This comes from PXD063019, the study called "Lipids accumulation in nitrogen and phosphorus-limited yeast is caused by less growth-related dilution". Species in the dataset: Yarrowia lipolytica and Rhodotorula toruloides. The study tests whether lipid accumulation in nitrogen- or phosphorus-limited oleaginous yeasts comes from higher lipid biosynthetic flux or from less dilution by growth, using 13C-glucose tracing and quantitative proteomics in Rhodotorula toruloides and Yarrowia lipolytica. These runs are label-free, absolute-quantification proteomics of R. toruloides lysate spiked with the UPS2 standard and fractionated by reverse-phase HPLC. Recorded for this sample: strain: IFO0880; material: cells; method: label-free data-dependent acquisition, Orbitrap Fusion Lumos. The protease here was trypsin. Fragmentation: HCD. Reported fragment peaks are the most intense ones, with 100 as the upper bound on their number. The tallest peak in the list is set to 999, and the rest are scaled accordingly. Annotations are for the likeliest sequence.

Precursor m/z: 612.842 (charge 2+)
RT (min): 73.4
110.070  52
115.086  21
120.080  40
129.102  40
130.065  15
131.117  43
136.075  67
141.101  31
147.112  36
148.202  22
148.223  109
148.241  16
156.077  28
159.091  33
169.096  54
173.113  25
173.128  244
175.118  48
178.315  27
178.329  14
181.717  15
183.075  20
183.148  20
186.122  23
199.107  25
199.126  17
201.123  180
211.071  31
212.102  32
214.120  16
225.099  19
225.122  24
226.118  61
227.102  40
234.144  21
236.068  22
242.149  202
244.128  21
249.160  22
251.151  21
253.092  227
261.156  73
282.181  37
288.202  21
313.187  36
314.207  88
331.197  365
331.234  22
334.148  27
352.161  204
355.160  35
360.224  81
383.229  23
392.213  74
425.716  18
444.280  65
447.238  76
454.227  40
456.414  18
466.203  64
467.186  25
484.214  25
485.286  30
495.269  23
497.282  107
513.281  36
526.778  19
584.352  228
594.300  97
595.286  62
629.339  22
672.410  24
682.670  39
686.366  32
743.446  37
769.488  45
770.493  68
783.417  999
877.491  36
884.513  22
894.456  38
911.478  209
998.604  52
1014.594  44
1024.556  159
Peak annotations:
  175.118 y1 +R
  288.202 y2 +L
  629.339 y4 +C[Nethylmaleimide]I
  686.366 y5 +G
  783.417 y6 +P
  392.213 y6²⁺
  911.478 y7 +Q
  1024.556 y8 +L
  201.123 b2 +SI
  314.207 b3 +L
  894.456 y7-NH3
  173.128 a2
Best match: SILQPGC[Nethylmaleimide]ILR
Est. probability: 99%
Modifications: N-ethylmaleimide on C7
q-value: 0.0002